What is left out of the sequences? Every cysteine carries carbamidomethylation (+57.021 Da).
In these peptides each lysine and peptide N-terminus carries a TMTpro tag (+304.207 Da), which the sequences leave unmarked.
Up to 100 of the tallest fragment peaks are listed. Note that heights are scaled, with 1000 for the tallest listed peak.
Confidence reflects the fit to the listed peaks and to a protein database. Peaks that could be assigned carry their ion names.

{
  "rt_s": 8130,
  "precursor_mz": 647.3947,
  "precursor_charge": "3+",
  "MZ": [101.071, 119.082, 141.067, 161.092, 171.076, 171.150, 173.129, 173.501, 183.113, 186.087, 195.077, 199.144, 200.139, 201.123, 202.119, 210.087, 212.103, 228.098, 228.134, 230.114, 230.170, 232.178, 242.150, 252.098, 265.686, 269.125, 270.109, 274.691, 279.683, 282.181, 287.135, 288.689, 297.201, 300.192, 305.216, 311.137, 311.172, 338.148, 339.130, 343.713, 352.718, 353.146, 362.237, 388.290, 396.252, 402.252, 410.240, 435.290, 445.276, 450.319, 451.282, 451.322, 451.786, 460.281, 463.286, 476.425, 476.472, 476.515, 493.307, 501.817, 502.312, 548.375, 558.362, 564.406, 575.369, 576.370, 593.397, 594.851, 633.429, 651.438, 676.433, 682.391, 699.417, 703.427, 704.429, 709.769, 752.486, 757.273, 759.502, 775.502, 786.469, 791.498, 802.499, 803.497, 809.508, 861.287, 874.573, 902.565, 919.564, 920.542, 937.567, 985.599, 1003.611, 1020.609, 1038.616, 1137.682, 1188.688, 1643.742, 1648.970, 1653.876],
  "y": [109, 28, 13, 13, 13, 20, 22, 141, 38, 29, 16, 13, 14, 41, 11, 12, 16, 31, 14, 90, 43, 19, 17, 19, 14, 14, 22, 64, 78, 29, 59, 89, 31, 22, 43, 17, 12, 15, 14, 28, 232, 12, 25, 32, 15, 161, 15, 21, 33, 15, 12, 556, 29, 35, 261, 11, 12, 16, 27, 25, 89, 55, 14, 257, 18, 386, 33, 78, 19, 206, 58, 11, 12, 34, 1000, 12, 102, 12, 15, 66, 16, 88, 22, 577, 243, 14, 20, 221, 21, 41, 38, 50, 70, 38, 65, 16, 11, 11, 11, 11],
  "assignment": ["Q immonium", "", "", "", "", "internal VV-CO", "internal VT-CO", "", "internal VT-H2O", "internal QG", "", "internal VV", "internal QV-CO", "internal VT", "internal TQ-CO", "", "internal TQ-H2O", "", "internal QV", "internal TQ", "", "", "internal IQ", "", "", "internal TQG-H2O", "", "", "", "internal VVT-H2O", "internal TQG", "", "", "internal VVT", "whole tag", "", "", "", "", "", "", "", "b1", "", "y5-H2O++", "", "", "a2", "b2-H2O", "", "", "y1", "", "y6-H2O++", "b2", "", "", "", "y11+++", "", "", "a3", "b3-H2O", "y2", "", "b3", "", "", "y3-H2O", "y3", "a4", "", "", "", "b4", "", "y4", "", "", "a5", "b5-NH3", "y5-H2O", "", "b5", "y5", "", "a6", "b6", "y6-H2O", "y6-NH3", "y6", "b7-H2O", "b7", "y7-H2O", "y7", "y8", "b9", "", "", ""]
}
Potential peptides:
#1 GTIQVVTQGTSLK [0.99]
Modified residues: only the fixed ones
Error: +1.2 ppm
Backbone bonds with an ion: 12 of 12
Protein match: D-3-phosphoglycerate dehydrogenase (Phgdh, Q61753)
Residues: 352-364
Organism: Mus musculus
Residues the ladder does not order: none

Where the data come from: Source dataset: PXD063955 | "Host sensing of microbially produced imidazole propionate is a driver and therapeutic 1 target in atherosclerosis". Organism of origin: Mus musculus. Digested with trypsin. MS/MS on Orbitrap Fusion, fragmentation by HCD.